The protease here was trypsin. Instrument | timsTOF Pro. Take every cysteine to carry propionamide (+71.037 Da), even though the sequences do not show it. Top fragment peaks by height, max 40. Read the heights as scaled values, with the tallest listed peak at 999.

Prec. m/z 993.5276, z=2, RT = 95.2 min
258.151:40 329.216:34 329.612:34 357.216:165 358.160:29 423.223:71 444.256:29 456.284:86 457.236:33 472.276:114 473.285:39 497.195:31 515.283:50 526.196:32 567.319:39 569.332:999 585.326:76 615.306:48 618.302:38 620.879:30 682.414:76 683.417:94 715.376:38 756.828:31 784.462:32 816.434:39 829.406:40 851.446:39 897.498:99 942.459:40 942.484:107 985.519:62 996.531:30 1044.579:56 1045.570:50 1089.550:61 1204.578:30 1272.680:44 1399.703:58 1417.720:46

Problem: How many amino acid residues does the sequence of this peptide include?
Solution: Number of residues: 18.

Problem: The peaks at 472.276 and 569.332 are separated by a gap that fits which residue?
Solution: Gap: 97.056 | Match: proline (P) | Residue mass: 97.053

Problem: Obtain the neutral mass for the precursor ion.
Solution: That works out to 1985.041 Da: (m/z − 1.00728) × 2.

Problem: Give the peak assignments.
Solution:
- y4, 472.276
- y5 +P, 569.332
- y6 +L, 682.414
- y8 +NT, 897.498
- y9 +F, 1044.579
- y11 +DL, 1272.680
- b4, 357.216
- b5 +V, 456.284
- b6 +E, 585.326
- b8 +ED, 829.406
- b9 +L, 942.484
- b10 +F, 1089.550
- b13 +NTL, 1417.720
- b6-H2O, 567.319
- b13-H2O, 1399.703
- internal VEE, 358.160
- internal PPEV, 423.223

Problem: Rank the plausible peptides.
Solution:
1. SGLVVEEDLFNTLPPEVK (prob. 99%)

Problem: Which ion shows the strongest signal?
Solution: The peak at m/z 569.332 is assigned to y5, which represents the last 5 residues (PPEVK), charge 1+.

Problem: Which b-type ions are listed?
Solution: b4, b5, b6, b8, b9, b10 and b13.

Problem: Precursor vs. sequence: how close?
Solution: Using the theoretical m/z of 993.5251, one obtains an error of +2.5 ppm.